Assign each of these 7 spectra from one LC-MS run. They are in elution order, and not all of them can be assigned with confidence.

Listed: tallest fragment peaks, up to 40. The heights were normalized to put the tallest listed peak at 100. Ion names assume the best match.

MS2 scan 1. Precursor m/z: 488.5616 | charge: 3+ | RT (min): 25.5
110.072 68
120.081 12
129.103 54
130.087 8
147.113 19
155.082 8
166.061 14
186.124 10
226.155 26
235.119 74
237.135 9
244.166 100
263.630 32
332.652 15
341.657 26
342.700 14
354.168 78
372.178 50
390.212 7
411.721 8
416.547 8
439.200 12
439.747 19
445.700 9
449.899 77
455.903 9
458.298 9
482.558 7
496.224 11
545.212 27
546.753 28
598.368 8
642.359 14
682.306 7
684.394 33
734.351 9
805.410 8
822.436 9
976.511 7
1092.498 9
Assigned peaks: H immonium (110.07); y1-18 (129.10); y1-17 (130.09); y1 (147.11); int(PG) (155.08); y2-18 (226.16); b2 (235.12); y2 (244.17); b5^2+ (263.63); b7-98^2+ (341.66); y6^2+ (342.70); b3-18 (354.17); b3 (372.18); prec-98^3+ (455.90); y4 (458.30); prec-18^3+ (482.56); b10-18^2+ (545.21); y10^2+ (546.75); b7-98 (682.31); y6 (684.39); y10 (1092.50)
Peptide candidates:
#1 HPHPGSS(+79.97)PETLPK: 60%
#2 HPHPGS(+79.97)SPETLPK: 40%
The doubt is over which residue is modified.
Protein: Coiled-coil domain-containing protein 85A (CCDC85A, Q96PX6)

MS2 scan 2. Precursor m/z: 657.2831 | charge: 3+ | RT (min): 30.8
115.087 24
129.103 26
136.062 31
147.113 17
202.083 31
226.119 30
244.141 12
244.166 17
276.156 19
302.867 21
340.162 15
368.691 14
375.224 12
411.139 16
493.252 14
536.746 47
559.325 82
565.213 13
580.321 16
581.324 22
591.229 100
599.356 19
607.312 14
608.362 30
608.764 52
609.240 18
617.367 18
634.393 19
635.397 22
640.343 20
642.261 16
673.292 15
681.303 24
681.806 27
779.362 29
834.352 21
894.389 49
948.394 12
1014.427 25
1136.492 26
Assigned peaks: y1-18 (129.10); y1 (147.11); b2 (244.14); y2 (276.16); int(PQN) (340.16); b7-98^2+ (368.69); y3 (375.22); b3 (411.14); b5-18 (591.23); y5 (607.31); b5 (609.24); y12^2+ (681.30); y12^2+ isotope (681.81); y7 (779.36); b7 (834.35); y8 (894.39); b8 (948.39); y10 (1136.49)
Peptide candidates:
#1 SRS(+79.97)PTPQNQDGDTMVEK: 95%
Mods: phosphorylation on S3
Elemental formula: C75H125N24O34PS
Protein: Protein Aster-B (GRAMD1B, Q3KR37)

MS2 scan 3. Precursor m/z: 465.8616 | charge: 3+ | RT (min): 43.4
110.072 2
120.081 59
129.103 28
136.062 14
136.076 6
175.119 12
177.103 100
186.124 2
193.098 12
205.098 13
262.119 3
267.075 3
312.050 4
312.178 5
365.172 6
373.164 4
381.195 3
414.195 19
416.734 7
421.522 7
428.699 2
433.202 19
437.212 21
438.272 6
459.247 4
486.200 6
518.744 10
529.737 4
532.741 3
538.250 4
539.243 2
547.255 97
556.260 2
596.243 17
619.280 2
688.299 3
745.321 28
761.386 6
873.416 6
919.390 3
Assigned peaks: H immonium (110.07); F immonium (120.08); Y immonium (136.08); y1 (175.12); a2 (177.10); int(KG) (186.12); b2 (205.10); b3 (262.12); y2 (312.18); y6-98^2+ (373.16); prec-98^3+ (433.20); y7-98^2+ (437.21); y3 (459.25); y7^2+ (486.20); y8-98^2+ (518.74); y9-98^2+ (547.26); y9^2+ (596.24); y4 (619.28); y5-98 (688.30); y6-98 (745.32); y7-98 (873.42)
Peptide candidates:
#1 GFGYKGS(+79.97)C(+57.02)FHR: 99%
Mods: phosphorylation on S7 and carbamidomethylation on C8
Elemental formula: C59H83N18O18PS
Protein: Peptidyl-prolyl cis-trans isomerase A (PPIA, P62937)

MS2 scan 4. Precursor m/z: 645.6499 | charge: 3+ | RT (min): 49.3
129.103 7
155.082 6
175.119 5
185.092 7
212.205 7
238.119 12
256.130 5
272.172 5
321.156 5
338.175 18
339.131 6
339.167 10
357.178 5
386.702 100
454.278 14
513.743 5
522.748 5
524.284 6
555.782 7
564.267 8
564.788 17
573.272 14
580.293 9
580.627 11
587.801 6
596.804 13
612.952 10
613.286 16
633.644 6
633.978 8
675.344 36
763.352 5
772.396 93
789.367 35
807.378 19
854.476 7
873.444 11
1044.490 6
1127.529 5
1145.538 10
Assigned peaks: int(PG) (155.08); y1 (175.12); int(PGT-18) (238.12); int(PGT) (256.13); y7^2+ (338.18); int(TPGT) (357.18); y8^2+ (386.70); b4-98 (454.28); b10-18^2+ (522.75); y12-18^2+ (555.78); y12^2+ (564.79); b11-18^2+ (573.27); y7 (675.34); y8 (772.40); b7-18 (789.37); b7 (807.38); y9 (873.44); b10-18 (1044.49); b11-18 (1145.54)
Peptide candidates:
#1 TRT(+79.97)LPGTPGTTPPAASSSR: 50%
#2 T(+79.97)RTLPGTPGTTPPAASSSR: 35%
The doubt is over which residue is modified.
Protein: Dystrophia myotonica WD repeat-containing protein (DMWD, Q09019)

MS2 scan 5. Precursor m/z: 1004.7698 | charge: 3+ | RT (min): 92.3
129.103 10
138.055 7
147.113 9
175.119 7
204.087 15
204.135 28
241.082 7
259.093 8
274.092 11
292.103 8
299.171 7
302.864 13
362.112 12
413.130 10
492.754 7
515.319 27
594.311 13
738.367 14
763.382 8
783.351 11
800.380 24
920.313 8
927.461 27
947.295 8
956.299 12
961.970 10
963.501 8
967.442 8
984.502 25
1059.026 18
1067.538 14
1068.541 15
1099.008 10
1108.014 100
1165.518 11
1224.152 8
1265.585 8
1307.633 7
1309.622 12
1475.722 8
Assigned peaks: y1-18 (129.10); y1 (147.11); y2 (204.14); b2-18 (241.08); b2 (259.09); int(QAV) (299.17); b4-18 (413.13); y9^2+ (492.75); y5 (515.32); b9 (920.31); y9 (984.50); y10-98 (1067.54); y10-98 isotope (1068.54); y10 (1165.52)
Peptide candidates:
#1 EEGDASEDSPLSSASSQAVT(+79.97)PDEQPTLGK: 90%
Mods: phosphorylation on T20
Elemental formula: C119H191N32O57P
Protein: Ermin (ERMN, Q8TAM6)

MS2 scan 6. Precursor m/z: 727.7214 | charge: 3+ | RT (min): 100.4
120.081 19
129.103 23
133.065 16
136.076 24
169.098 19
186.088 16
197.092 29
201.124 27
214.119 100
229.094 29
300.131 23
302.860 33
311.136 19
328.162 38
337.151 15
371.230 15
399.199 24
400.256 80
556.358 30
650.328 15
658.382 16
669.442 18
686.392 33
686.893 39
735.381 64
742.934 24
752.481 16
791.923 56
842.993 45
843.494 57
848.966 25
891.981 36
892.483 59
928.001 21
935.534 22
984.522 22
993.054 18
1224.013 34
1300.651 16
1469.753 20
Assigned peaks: y1-18 (129.10); Y immonium (136.08); int(NA) (186.09); b2-17 (197.09); int(SL) (201.12); b2 (214.12); int(NN) (229.09); int(NNA) (300.13); b3-17 (311.14); b3 (328.16); int(SLIG) (371.23); b4 (399.20); y4 (400.26); y5 (556.36); y11^2+ (650.33); y6 (669.44); y13-98^2+ (686.39); y13-98^2+ isotope (686.89); y13^2+ (735.38); y14-98^2+ (742.93); y7-98 (752.48); y14^2+ (791.92); y16-98^2+ (842.99); y16-98^2+ isotope (843.49); y16^2+ (891.98); y16^2+ isotope (892.48); y18-98^2+ (935.53); y18^2+ (984.52); y13 (1469.75)
Peptide candidates:
#1 VNNASLIGLGYTQT(+79.97)LRPGVK: 90%
#2 VNNASLIGLGYT(+79.97)QTLRPGVK: 10%
The doubt is over which residue is modified.
Mods: phosphorylation on T14
Elemental formula: C93H158N27O31P
Protein: Non-selective voltage-gated ion channel VDAC3 (VDAC3, Q9Y277)

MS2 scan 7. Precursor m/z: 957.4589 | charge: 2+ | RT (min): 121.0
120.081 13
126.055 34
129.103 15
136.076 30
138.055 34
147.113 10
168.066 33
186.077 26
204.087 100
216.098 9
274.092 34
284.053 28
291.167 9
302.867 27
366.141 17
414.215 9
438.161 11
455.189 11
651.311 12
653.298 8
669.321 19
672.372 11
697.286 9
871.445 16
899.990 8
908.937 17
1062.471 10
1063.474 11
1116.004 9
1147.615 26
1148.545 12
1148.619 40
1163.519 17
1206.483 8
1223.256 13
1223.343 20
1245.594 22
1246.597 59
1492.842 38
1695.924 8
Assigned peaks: y1-18 (129.10); y1 (147.11); b4-18 (366.14); b5-17 (438.16); b5 (455.19); b7-18 (651.31); b7 (669.32); y5 (672.37); y10-98 (1147.62); y9 (1148.55); y10 (1245.59)
Peptide candidates:
#1 DGPNALTPPPTT(+79.97)PEWIK: 70%
#2 DGPNALTPPPT(+79.97)TPEWIK: 20%
The doubt is over which residue is modified.
Protein: Sodium/potassium-transporting ATPase subunit alpha-1 (ATP1A1, P05023)

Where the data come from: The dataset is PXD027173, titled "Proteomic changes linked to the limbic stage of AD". Organism of origin: Homo sapiens. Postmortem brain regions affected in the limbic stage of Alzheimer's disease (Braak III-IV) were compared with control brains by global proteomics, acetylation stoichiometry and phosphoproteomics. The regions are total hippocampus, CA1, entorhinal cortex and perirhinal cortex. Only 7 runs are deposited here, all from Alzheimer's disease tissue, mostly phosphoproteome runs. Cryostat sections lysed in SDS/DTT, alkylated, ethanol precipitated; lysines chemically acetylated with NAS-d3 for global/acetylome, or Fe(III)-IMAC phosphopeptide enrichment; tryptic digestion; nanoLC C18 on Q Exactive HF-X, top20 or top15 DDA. Experimental condition: material: brain tissue, entorhinal cortex; clinical group: Alzheimer's disease (Braak stage III-IV); extract: Fe(III)-IMAC phosphopeptide enrichment. Digestion was done with trypsin. MS2 fragmentation method: HCD.